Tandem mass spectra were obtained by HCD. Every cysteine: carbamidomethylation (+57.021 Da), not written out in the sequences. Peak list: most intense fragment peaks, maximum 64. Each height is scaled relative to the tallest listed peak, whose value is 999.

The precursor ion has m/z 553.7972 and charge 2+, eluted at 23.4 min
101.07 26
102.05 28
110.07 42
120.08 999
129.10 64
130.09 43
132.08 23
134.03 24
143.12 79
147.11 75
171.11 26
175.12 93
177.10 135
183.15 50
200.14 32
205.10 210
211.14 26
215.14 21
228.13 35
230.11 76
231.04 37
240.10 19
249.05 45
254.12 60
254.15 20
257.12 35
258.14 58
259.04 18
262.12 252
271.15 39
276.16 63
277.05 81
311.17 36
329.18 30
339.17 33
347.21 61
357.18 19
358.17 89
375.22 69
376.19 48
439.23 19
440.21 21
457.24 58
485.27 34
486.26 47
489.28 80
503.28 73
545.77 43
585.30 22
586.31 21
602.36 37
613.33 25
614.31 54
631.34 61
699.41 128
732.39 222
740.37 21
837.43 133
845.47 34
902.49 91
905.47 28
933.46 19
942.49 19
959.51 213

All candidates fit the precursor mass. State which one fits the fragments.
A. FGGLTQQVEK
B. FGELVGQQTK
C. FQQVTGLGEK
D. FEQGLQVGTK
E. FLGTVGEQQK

A - FGGLTQQVEK. Count of matched b and y ions: 11 for A, 4 for B, 4 for C, 2 for D and 2 for E.

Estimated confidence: 99%
Assigned peaks: y1 (147.11); y2 (276.16); y3 (375.22); y4 (503.28); y5 (631.34); y6 (732.39); y7 (845.47); y8 (902.49); y9 (959.51); b2 (205.10); b3 (262.12); y1-H2O (129.10); y1-NH3 (130.09); y2-H2O (258.14); y4-H2O (485.27); y4-NH3 (486.26); y5-H2O (613.33); y5-NH3 (614.31); y9-NH3 (942.49); a2 (177.10); int GL-CO (143.12); int GL (171.11); int QV-CO (200.14); int LT (215.14); int QV (228.13); int TQ (230.11); int QQ (257.12); int GGLT (329.18); int QVE-H2O (339.17); int QVE (357.18); int TQQ (358.17); int TQQV (457.24); Q immonium (101.07); E immonium (102.05); F immonium (120.08)